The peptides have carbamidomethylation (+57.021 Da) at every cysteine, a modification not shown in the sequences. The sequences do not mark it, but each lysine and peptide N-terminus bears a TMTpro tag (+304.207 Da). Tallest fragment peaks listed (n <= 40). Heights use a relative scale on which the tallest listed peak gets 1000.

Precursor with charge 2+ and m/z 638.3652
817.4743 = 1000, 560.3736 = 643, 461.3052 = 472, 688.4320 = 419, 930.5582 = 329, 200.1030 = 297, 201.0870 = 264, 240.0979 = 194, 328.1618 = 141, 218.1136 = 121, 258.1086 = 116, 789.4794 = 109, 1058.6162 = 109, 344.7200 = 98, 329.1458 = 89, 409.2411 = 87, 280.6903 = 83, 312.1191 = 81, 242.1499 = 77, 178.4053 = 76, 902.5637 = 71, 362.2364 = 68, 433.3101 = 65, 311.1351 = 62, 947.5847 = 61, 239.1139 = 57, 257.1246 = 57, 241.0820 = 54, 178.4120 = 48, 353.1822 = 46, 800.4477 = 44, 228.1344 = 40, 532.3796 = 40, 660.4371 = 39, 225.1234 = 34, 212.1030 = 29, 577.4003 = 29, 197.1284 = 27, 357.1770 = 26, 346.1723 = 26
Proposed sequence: GVVQELQQA [very strong, 99%]
Share of listed intensity explained: 85%; Backbone bonds with an ion: 7 of 8; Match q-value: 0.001; Protein match: Elongation factor 1-delta (EEF1D, P29692); Location: 96-104; Observed mass: 1274.716 Da; Termini: one end was not made by the enzyme; Residues the ladder does not order: Q8-A9
Fragment matches: y_2-H2O at 200.1030, y_2-NH3 at 201.0870, y_2 at 218.1136, int(VQ) at 228.1344, int(QE-H2O) at 240.0979, int(LQ) at 242.1499, int(QQ) at 257.1246, int(QE) at 258.1086, y_3-H2O at 328.1618, y_3-NH3 at 329.1458, y_3 at 346.1723, int(VQE) at 357.1770, b_1 at 362.2364, a_2 at 433.3101, b_2 at 461.3052, a_3 at 532.3796, b_3 at 560.3736, a_4 at 660.4371, b_4 at 688.4320, a_5 at 789.4794, b_5-NH3 at 800.4477, b_5 at 817.4743, a_6 at 902.5637, b_6 at 930.5582, b_7 at 1058.6162

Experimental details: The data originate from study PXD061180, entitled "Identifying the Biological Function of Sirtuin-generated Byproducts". Species of origin: Homo sapiens. Recorded for this sample: strain: HCT116; material: cell lysate; extract: soluble fraction after 48-58 °C heat gradient; multiplexed treatments: water control, O-acetyl-ADP-ribose, ADP-ribose, nicotinamide, NAD, AMP (1 mM each). Peptides were generated by digestion with trypsin. Which instrument and fragmentation? Orbitrap Fusion Lumos and HCD.